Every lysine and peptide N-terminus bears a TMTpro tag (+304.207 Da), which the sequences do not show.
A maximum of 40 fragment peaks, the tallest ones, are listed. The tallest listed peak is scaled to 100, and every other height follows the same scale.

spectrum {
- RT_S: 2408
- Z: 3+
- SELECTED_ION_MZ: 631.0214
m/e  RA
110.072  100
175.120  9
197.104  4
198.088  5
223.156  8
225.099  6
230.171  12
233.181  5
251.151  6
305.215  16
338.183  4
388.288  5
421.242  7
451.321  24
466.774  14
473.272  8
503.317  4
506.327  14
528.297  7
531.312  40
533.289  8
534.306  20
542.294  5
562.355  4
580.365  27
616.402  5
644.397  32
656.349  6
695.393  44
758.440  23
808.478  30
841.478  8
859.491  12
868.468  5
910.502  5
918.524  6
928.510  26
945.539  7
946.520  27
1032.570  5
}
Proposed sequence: PEINTSHLDEK (secure, 99%)
Formula: C70[13C]14H137N17[15N]4O27; Theoretical neutral mass: 1890.0344 Da; Backbone bonds with an ion: 9 of 10; Protein: Isopentenyl-diphosphate Delta-isomerase 1 (Idi1, P58044); Position in protein: 2-12; Organism: Mus musculus; Neutral mass: 1890.042 Da
Assignments: 110.072 immonium H, 197.104 internal-SH-CO, 223.156 internal-HL-CO, 225.099 internal-SH, 251.151 internal-HL, 305.215 intact tag, 338.183 internal-SHL, 451.321 y1, 473.272 y5++, 503.317 a2, 531.312 b2, 533.289 b7-H2O++, 542.294 b7++, 562.355 y2-H2O, 580.365 y2, 616.402 a3, 644.397 b3, 656.349 b9++, 695.393 y3, 758.440 b4, 808.478 y4, 841.478 b5-H2O, 859.491 b5, 918.524 a6, 928.510 b6-H2O, 945.539 y5, 946.520 b6, 1032.570 y6

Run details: The biological material was derived from Mus musculus. Sample details: run type: fraction series; material: liver; fraction: 31. Digestion was done with trypsin. Fragment spectra were generated by HCD and measured on Orbitrap Exploris 480.